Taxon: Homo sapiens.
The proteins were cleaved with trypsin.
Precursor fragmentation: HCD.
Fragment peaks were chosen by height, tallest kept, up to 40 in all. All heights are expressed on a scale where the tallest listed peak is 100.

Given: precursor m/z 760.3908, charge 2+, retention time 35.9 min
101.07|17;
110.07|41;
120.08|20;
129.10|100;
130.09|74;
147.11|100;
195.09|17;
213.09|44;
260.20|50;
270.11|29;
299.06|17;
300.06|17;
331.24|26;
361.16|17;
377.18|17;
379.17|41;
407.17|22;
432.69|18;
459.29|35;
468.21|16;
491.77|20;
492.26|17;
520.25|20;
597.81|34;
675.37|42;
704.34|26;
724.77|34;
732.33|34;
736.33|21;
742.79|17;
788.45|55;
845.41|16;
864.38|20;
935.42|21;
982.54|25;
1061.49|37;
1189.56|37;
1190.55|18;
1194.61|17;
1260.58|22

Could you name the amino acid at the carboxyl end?
It is lysine (K).

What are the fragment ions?
147.11 -> y1 +K, 260.20 -> y2 +L, 331.24 -> y3 +A, 459.29 -> y4 +Q, 675.37 -> y6 +TD, 788.45 -> y7 +L, 982.54 -> y9 +GH, 491.77 -> y9^2, 1194.61 -> y11 +PD, 597.81 -> y11^2, 213.09 -> b2 +[Gln->pyro-Glu]-QT, 732.33 -> b7, 845.41 -> b8 +L, 1061.49 -> b10 +TD, 1189.56 -> b11 +Q, 1260.58 -> b12 +A, 129.10 -> y1-H2O, 130.09 -> y1-NH3, 704.34 -> a7, 195.09 -> int(GH), 270.11 -> int(PDG), 407.17 -> int(PDGH), 520.25 -> int(PDGHL), 101.07 -> imm(Q), 110.07 -> imm(H)

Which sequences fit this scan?
[Gln->pyro-Glu]-QTLPDGHLTDQALK (confidence 0.99)

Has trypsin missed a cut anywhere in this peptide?
None.

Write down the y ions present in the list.
y1, y2, y3, y4, y6, y7, y9 and y11.

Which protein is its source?
Centrosome-associated protein ALMS1 (ALMS1, Q8TCU4), residues 681 to 694.

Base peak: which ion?
You are looking at y1 at m/z 147.11, which corresponds to the last residue (K), charge 1+.